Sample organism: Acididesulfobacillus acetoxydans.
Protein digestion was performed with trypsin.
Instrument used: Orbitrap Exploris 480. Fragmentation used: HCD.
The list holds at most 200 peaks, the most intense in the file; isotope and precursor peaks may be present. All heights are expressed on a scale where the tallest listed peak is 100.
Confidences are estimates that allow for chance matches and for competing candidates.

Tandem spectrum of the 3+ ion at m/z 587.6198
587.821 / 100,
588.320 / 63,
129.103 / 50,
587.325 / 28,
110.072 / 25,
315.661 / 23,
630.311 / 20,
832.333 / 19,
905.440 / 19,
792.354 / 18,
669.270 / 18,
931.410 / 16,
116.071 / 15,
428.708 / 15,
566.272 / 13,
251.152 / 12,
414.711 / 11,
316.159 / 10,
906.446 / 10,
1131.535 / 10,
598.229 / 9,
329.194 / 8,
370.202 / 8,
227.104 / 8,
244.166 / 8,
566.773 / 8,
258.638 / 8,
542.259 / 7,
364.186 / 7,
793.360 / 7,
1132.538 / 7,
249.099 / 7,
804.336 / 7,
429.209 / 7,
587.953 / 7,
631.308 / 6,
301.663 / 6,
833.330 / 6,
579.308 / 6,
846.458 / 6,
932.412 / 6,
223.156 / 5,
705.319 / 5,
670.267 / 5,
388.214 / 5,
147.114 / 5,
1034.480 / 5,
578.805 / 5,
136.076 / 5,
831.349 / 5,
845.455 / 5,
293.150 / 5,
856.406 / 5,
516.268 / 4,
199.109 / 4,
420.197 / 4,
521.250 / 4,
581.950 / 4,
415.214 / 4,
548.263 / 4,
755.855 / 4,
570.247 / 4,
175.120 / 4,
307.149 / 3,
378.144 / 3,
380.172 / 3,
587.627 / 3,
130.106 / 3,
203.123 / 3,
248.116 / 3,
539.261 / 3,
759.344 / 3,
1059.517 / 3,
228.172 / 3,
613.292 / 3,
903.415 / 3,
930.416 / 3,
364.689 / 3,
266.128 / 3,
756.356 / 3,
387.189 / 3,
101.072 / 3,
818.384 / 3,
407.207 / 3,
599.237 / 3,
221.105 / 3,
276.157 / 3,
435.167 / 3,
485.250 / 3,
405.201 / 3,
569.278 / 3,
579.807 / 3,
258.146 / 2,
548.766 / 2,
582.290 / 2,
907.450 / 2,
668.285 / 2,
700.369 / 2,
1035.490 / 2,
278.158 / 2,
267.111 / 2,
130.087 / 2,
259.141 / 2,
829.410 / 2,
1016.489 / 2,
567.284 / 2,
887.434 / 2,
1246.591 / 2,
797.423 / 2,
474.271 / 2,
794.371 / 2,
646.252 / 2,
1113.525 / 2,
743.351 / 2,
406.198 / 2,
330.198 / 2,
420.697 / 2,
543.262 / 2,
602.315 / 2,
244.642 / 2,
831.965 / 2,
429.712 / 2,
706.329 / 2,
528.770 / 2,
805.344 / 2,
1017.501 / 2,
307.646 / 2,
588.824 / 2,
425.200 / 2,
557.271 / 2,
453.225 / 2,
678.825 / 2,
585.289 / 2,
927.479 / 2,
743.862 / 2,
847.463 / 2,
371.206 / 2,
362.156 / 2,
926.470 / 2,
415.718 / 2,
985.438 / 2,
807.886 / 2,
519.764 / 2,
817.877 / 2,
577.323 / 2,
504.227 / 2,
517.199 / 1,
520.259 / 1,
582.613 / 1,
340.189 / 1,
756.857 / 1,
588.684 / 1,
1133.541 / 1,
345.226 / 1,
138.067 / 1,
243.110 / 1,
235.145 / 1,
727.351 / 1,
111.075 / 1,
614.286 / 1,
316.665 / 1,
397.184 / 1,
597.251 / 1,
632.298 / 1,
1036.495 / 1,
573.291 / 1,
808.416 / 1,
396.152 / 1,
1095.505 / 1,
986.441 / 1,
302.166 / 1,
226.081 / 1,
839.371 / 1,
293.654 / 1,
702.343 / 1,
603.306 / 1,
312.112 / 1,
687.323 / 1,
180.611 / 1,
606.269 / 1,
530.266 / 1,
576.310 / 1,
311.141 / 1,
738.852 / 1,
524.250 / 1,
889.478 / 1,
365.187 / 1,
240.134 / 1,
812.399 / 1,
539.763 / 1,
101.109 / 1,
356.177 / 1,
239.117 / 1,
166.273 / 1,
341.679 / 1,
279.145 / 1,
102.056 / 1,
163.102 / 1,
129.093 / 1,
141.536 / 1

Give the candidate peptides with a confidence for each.
HLHQNPELSYHEEK
Confidence: confident, 99%

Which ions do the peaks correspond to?
Imm-Q 101.07, Imm-K 101.11, Imm-E 102.06, Imm-H 110.07, Imm-H isotope 111.08, y1-H2O 129.10, y1-NH3 130.09, y1-H2O isotope 130.11, Imm-Y 136.08, y1 147.11, int(PE-CO) 199.11, a2 223.16, int(PE) 227.10, int(HE-CO) 239.12, int(QN) 243.11, int(HE-H2O) 249.10, b2 251.15, y2-H2O 258.15, b4++ 258.64, b4++ isotope 259.14, int(HQ) 266.13, int(HE) 267.11, y2 276.16, b5-NH3++ 307.15, b5++ 315.66, b5++ isotope 316.16, int(PEL) 340.19, b6++ 364.19, b6++ isotope 364.69, b6++ 2nd isotope 365.19, b3-H2O 370.20, b3-H2O isotope 371.21, int(HEE-H2O) 378.14, int(HQN) 380.17, y3-H2O 387.19, b3 388.21, int(HEE) 396.15, y3 405.20, b7-NH3++ 420.20, b7-NH3++ isotope 420.70, b7++ 428.71, b7++ isotope 429.21, b7++ 2nd isotope 429.71, y7++ 453.23, b8++ 485.25, b4 516.27, b9-H2O++ 519.76, b9-NH3++ 520.26, y4-H2O 524.25, b9++ 528.77, y4 542.26, y4 isotope 543.26, y9-H2O++ 557.27, y9++ 566.27, y9++ isotope 566.77, parent-NH3+++ 581.95, a5 602.32, b5-NH3 613.29, y10-H2O++ 614.29, b5 630.31, b11++ 678.83, y11++ 687.32, y5 705.32, b12++ 743.35, y12++ 755.86, y12++ isotope 756.36, y12++ 2nd isotope 756.86, y6 792.35, y6 isotope 793.36, y13++ 812.40, b7-NH3 839.37, b7 856.41, y7-H2O 887.43, y7 905.44, y7 isotope 906.45, y7 2nd isotope 907.45, y8-H2O 1016.49, y8-H2O isotope 1017.50, y8 1034.48, y8 isotope 1035.49, y8 2nd isotope 1036.50, y9-H2O 1113.53, y9 1131.54, y9 isotope 1132.54, y9 2nd isotope 1133.54
Likely also present: RVLESDELGR, charge 2, m/z 587.32; its peaks: y1 175.12, y3 345.23, y4 474.27, b6 700.37, b7 829.41